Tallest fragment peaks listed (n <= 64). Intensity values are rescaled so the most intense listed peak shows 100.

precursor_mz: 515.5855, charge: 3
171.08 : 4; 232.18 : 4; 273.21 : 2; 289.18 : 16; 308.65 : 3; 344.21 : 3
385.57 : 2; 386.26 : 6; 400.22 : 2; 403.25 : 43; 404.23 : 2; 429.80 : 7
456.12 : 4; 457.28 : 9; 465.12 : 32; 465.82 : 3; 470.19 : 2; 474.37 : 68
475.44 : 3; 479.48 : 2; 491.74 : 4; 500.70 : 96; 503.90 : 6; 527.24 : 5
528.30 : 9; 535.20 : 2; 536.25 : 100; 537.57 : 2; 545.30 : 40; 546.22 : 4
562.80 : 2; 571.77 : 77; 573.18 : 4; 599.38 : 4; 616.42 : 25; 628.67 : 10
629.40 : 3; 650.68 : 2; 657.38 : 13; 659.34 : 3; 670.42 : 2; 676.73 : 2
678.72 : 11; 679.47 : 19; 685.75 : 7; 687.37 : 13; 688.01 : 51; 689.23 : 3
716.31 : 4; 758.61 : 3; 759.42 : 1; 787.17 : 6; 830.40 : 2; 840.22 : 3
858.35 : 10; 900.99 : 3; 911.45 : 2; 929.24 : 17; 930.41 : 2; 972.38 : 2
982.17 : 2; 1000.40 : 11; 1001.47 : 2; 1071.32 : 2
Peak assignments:
232.18: y2
289.18: y3
403.25: y4
474.37: y5
545.30: y6
273.21: y6^2
616.42: y7
308.65: y7^2
687.37: y8
344.21: y8^2
659.34: y16^2
688.01: y17^2
171.08: b2
400.22: b5
716.31: b9
858.35: b11
429.80: b11^2
929.24: b12
465.12: b12^2
1000.40: b13
500.70: b13^2
1071.32: b14
536.25: b14^2
571.77: b15^2
628.67: b16^2
657.38: b17^2
685.75: b18^2
457.28: y5-17
528.30: y6-17
599.38: y7-17
670.42: y8-17
678.72: y17-18^2
911.45: b12-18
491.74: b13-18^2
404.23: y4 iso1
475.44: y5 iso1
546.22: y6 iso1
930.41: b12 iso1
1001.47: b13 iso1
What it could be:
  GLGGDSSAAAAAAAANGGR | almost certain, 99%
Elemental formula: C60H101N23O25; Calculated monoisotopic mass: 1543.7339 Da; Mass error: +0.5 ppm; Cleavages seen: 12 of 18; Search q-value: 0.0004; Neutral mass: 1543.735 Da; Stretches of unproven order: G1-L2, G4-D5, S6-A9

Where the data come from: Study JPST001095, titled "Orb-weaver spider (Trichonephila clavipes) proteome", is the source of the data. The sample material stems from Trichonephila clavipes. Sample details: material: dragline silk. Digest: trypsin. Data were collected on LTQ Orbitrap. Fragment tolerance: 0.5 m/z.